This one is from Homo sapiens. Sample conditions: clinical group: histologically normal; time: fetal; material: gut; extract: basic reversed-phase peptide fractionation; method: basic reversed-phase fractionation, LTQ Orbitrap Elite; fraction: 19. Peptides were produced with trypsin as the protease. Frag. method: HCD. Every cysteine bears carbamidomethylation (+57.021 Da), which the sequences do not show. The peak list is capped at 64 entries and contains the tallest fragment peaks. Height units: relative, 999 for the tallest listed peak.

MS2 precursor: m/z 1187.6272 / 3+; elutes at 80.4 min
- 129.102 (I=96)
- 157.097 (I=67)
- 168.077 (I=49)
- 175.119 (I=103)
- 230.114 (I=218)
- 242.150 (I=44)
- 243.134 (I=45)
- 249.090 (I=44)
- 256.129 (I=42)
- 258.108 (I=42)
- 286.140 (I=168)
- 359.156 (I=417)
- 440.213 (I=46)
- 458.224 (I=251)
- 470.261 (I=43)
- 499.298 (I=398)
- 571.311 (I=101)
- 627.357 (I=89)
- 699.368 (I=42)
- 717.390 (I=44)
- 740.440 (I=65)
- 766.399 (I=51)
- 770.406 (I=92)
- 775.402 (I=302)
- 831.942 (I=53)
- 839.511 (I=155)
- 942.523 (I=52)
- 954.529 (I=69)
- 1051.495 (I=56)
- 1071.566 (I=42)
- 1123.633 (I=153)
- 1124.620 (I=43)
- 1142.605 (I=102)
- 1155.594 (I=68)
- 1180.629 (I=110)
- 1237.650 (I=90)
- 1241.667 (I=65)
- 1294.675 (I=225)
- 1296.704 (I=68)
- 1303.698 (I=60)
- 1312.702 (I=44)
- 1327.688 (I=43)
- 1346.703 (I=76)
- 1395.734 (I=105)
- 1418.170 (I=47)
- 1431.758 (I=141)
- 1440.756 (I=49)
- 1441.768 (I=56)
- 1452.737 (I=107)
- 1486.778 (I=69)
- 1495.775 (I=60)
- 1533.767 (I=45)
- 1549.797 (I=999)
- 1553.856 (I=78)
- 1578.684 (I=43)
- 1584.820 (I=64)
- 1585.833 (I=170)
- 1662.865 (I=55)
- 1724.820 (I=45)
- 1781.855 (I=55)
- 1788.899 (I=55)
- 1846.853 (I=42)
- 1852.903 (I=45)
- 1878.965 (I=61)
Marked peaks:
- 175.119: y1
- 499.298: y4
- 627.357: y5
- 740.440: y6
- 839.511: y7
- 954.529: y8
- 1180.629: y10
- 1237.650: y11
- 1294.675: y12
- 1395.734: y13
- 1452.737: y14
- 1549.797: y15
- 775.402: y15 2+
- 1662.865: y16
- 831.942: y16 2+
- 230.114: b2
- 359.156: b3
- 458.224: b4
- 571.311: b5
- 699.368: b6
- 770.406: b7
- 1296.704: b12
- 1553.856: b14
- 766.399: y15-H2O 2+
- 1486.778: y28-NH3 2+
- 440.213: b4-H2O
- 242.150: LQ internal
- 256.129: PGT internal
- 258.108: QE internal
- 470.261: QEVL internal
Possible sequences: {"TQEVLQAVAEKVKEESQLPGTGGPEDVLQPVQR selected as M+1": "low", "TQEVLQAVAEKVKEESQ[Deamidated]LPGTGGPEDVLQPVQR": "low"}
Organism: Homo sapiens